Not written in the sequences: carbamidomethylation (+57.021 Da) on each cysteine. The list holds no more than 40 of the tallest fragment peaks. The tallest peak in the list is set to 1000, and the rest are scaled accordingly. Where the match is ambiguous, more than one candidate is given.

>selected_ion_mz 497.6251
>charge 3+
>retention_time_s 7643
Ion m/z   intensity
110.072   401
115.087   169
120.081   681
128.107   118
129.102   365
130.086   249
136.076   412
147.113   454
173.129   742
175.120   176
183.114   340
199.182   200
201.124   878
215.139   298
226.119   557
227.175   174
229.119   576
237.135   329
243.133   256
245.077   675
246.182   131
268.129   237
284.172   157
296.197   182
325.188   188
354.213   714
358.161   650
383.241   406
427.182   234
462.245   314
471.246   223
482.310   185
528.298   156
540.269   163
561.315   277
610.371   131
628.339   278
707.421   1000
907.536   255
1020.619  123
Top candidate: LDELLSLPQVHVK
How sure: 99%
Modifications: none
Theoretical neutral mass: 1489.8504 Da
Precursor mass error: +2.0 ppm
Share of listed intensity explained: 71%
Cleavages seen: 10 of 12
Precursor neutral mass: 1489.853 Da
Peak identities:
110.07  immonium H
129.10  y1-H2O
130.09  y1-NH3
147.11  y1
199.18  LL-CO internal
201.12  a2
215.14  EL-CO internal
226.12  PQ internal
227.18  LL internal
229.12  b2
237.14  VH internal
243.13  EL internal
245.08  DE internal
246.18  y2
325.19  PQV internal
354.21  y6++
358.16  b3
383.24  y3
462.25  PQVH internal
471.25  b4
482.31  y4
561.32  PQVHV internal
610.37  y5
707.42  y6
907.54  y8
1020.62  y9

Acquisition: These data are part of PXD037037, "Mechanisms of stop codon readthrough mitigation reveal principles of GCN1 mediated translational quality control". Species listed for the study: Caenorhabditis elegans and Homo sapiens. Proteins were digested with trypsin. Data were collected with HCD fragmentation on Q Exactive HF.